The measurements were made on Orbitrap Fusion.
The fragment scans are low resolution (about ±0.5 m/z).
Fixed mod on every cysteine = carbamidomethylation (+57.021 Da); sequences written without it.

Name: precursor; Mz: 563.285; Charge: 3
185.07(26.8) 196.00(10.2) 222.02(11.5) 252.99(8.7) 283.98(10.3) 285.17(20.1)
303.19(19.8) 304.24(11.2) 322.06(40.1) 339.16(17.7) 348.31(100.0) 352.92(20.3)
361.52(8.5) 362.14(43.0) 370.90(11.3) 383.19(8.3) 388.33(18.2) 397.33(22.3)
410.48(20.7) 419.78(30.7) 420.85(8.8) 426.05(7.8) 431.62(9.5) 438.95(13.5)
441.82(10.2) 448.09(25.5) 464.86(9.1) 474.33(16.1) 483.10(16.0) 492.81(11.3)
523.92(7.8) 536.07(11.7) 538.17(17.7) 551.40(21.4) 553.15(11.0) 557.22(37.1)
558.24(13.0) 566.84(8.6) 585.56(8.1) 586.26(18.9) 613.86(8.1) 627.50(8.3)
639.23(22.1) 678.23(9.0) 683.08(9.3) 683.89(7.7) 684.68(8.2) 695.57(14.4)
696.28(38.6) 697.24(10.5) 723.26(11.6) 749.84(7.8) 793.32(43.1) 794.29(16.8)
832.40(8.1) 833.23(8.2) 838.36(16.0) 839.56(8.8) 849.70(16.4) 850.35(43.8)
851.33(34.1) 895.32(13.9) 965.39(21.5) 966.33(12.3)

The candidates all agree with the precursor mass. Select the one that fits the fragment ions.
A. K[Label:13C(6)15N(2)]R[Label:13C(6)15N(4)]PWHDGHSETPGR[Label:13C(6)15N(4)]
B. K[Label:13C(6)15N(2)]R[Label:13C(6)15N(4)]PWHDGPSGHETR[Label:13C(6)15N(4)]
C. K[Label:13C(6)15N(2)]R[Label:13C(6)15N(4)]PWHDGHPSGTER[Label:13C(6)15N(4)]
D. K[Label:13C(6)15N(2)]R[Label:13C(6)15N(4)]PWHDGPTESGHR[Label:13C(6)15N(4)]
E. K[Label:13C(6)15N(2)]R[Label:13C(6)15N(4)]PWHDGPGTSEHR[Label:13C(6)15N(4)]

Option E.

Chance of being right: 0.99
Interpreted peaks:
  185.07 y1
  285.17 b2-H2O
  303.19 b2
  322.06 y2
  362.14 b5^2+
  383.19 b3-NH3
  397.33 y7^2+
  419.78 b6^2+
  426.05 y8^2+
  448.09 b7^2+
  483.10 y9^2+
  538.17 y4
  557.22 prec-H2O^3+
  586.26 b4
  639.23 y5
  678.23 y6-H2O
  696.28 y6
  697.24 y6 13C
  793.32 y7
  794.29 y7 13C
  838.36 b6
  839.56 b6 13C
  850.35 y8
  895.32 b7
  965.39 y9
  966.33 y9 13C